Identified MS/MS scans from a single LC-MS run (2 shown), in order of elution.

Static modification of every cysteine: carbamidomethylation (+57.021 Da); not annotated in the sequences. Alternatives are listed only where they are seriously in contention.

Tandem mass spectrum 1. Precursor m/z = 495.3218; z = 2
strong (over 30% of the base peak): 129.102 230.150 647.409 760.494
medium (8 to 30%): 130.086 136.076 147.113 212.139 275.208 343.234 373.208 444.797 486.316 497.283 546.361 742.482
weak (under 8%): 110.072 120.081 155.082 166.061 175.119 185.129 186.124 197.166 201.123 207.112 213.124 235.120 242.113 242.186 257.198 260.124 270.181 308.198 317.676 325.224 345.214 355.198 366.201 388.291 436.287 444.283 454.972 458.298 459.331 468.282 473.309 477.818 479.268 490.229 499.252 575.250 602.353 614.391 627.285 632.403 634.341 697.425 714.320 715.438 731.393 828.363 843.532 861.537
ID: TKLTSALKK
Confidence: high, 99%
Alternative assignments: nothing close
Peak assignments:
m/z 147.113: y1 +K
m/z 275.208: y2 +K
m/z 388.291: y3 +L
m/z 459.331: y4 +A
m/z 546.361: y5 +S
m/z 647.409: y6 +T
m/z 760.494: y7 +L
m/z 444.797: y8++ +K
m/z 230.150: b2 +TK
m/z 343.234: b3 +L
m/z 444.283: b4 +T
m/z 602.353: b6 +SA
m/z 715.438: b7 +L
m/z 843.532: b8 +K
m/z 129.102: y1-H2O
m/z 130.086: y1-NH3
m/z 257.198: y2-H2O
m/z 742.482: y7-H2O
m/z 436.287: y8-NH3++
m/z 212.139: b2-H2O
m/z 213.124: b2-NH3
m/z 325.224: b3-H2O
m/z 697.425: b7-H2O
m/z 486.316: p-H2O++
m/z 185.129: AL internal
m/z 242.113: TSA-H2O internal
m/z 242.186: KL internal
m/z 260.124: TSA internal
m/z 373.208: LTSA internal

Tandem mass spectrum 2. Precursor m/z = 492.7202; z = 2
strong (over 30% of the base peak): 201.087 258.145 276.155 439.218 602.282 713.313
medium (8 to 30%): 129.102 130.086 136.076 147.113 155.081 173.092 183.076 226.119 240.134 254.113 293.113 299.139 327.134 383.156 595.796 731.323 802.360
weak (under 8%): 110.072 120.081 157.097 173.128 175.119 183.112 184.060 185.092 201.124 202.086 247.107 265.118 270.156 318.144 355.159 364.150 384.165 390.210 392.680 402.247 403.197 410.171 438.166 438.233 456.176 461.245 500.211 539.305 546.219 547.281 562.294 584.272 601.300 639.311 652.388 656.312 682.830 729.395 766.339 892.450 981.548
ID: [-17.0265]-QAAEYYEK
Confidence: high, 99%
Alternative assignments: nothing close
Peak assignments:
m/z 147.113: y1 +K
m/z 276.155: y2 +E
m/z 439.218: y3 +Y
m/z 602.282: y4 +Y
m/z 731.323: y5 +E
m/z 802.360: y6 +A
m/z 183.076: b2 +[-17.0265]-QA
m/z 254.113: b3 +A
m/z 383.156: b4 +E
m/z 546.219: b5 +Y
m/z 129.102: y1-H2O
m/z 130.086: y1-NH3
m/z 258.145: y2-H2O
m/z 584.272: y4-H2O
m/z 713.313: y5-H2O
m/z 392.680: y6-H2O++
m/z 155.081: a2
m/z 226.119: a3
m/z 355.159: a4
m/z 173.092: AE-CO internal
m/z 201.087: AE internal
m/z 265.118: EY-CO internal
m/z 293.113: EY internal
m/z 299.139: YY-CO internal
m/z 327.134: YY internal
m/z 364.150: AEY internal
m/z 438.166: EYY-H2O internal
m/z 456.176: EYY internal
m/z 136.076: immonium Y

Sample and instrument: The sample originates from Homo sapiens. The protease here was trypsin. The method of fragmentation was HCD.